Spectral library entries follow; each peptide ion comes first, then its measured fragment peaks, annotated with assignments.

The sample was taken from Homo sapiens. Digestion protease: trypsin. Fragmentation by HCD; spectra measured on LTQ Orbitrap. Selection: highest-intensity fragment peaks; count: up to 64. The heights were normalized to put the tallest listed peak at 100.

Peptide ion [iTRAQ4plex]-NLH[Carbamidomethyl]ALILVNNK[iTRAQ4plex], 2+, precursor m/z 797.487
101.088 = 41
103.054 = 21
110.071 = 67 "imm H"
120.081 = 42
122.071 = 22
129.102 = 11
130.064 = 20
130.086 = 13
131.081 = 10
132.080 = 15
136.076 = 31
138.066 = 11
140.081 = 10
141.102 = 16
142.086 = 16
143.117 = 17
145.109 = 62 "intact tag"
148.890 = 18
163.119 = 54
167.093 = 99
175.119 = 15
204.133 = 10
218.161 = 10
221.103 = 9
235.118 = 16
259.152 = 15 "b1"
266.124 = 9
280.177 = 17
291.214 = 100 "y1"
292.140 = 15
308.172 = 14
361.198 = 11
372.236 = 12 "b2"
388.232 = 27 "y2-17"
388.268 = 12
390.282 = 13
405.258 = 36 "y2"
409.219 = 10
427.648 = 10
427.684 = 10
427.717 = 10
427.747 = 10
427.776 = 10
455.241 = 10
466.242 = 21
476.293 = 13
483.236 = 10
502.275 = 19 "y3-17"
519.301 = 50 "y3"
528.294 = 13
538.322 = 28 "a3"
556.284 = 12
566.315 = 38 "b3"
618.369 = 29 "y4"
637.354 = 32 "b4"
731.452 = 31 "y5"
750.439 = 21 "b5"
751.438 = 26
758.372 = 10
765.391 = 19
765.726 = 15
789.477 = 27
845.551 = 9
863.522 = 11 "b6"
Reliability: 90%

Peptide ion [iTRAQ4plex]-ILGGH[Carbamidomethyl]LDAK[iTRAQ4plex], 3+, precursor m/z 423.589
122.071 = 13
123.055 = 1
138.066 = 1
140.082 = 2
145.108 = 25 "intact tag"
150.066 = 6
152.082 = 3
167.093 = 98
168.089 = 1
175.119 = 1
179.093 = 5
207.088 = 3
218.150 = 1
224.114 = 6 "GH[Carbamidomethyl]-28 internal"
228.182 = 2
230.197 = 5 "a1"
235.083 = 2
235.155 = 17
246.099 = 1
246.192 = 2
252.109 = 4 "GH[Carbamidomethyl] internal"
258.192 = 6 "b1"
263.126 = 1
263.150 = 4
274.187 = 1 "y1-17"
280.178 = 2 "H[Carbamidomethyl]L-28 internal"
281.136 = 4
291.120 = 5
291.214 = 26 "y1"
301.198 = 3
308.172 = 4 "H[Carbamidomethyl]L internal"
309.131 = 3 "GGH[Carbamidomethyl] internal"
317.201 = 1
320.172 = 2
326.206 = 14
340.203 = 8 "b5(2+)"
344.240 = 2 "y2-18"
348.239 = 3
359.710 = 1
360.245 = 1
361.249 = 2
362.251 = 100 "y2"
376.234 = 2
392.725 = 7 "y5(2+)"
394.220 = 8
403.717 = 3
405.189 = 2
421.235 = 2 "y6(2+)"
428.298 = 6 "b3"
449.746 = 7 "y7(2+)"
454.258 = 6 "b7(2+)"
457.324 = 3 "a4"
459.267 = 2 "y3-18"
460.248 = 2 "y3-17"
477.278 = 33 "y3"
485.319 = 18 "b4"
506.288 = 8 "y8(2+)"
507.304 = 8
535.299 = 5
537.242 = 3
562.830 = 3
590.362 = 18 "y4"
650.326 = 4
763.410 = 1
Reliability: 90%